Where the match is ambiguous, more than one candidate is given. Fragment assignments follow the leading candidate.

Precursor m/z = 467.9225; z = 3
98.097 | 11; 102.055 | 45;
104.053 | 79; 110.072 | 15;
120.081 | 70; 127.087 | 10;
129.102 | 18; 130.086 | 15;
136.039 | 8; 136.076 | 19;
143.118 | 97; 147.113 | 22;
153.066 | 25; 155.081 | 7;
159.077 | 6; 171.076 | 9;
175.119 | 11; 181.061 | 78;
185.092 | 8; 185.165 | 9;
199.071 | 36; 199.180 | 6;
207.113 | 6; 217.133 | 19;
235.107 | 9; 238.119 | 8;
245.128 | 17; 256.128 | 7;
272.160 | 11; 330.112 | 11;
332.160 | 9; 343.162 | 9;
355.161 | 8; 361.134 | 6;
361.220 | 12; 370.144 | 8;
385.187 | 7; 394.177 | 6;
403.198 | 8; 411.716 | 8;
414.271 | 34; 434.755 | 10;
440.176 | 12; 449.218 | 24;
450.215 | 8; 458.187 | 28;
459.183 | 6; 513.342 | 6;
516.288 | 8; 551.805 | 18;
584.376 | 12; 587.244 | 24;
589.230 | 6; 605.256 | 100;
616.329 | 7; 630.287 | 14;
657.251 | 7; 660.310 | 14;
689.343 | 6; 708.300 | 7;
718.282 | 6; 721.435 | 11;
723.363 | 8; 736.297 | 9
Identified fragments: 147.113 -> y1 +K; 414.271 -> y4 +PGI; 513.342 -> y5 +V; 584.376 -> y6 +A; 721.435 -> y7 +H; 361.220 -> y7²⁺; 434.755 -> y8²⁺ +F; 516.288 -> y9²⁺ +Y; 551.805 -> y10²⁺ +A; 616.329 -> y11²⁺ +E; 129.102 -> y1-H2O; 130.086 -> y1-NH3; 143.118 -> a1; 272.160 -> a2; 102.055 -> immonium E; 110.072 -> immonium H; 120.081 -> immonium F; 136.076 -> immonium Y
Best match: (cam)-LEAYFHAVPGIK
Probability correct: 85%
Other candidates: none
Mods: carbamidomethylation on the N-terminus; Molecular formula: C67H100N16O17; Calculated mass: 1400.7452 Da; Precursor error: +0.3 ppm; Cleavages seen: 9 of 11; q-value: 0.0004; Observed mass: 1400.746 Da; Residues whose order the peaks leave open: P9-I11

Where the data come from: Proteolysis: trypsin. For these measurements the instrument was Q Exactive and fragmentation was done by HCD.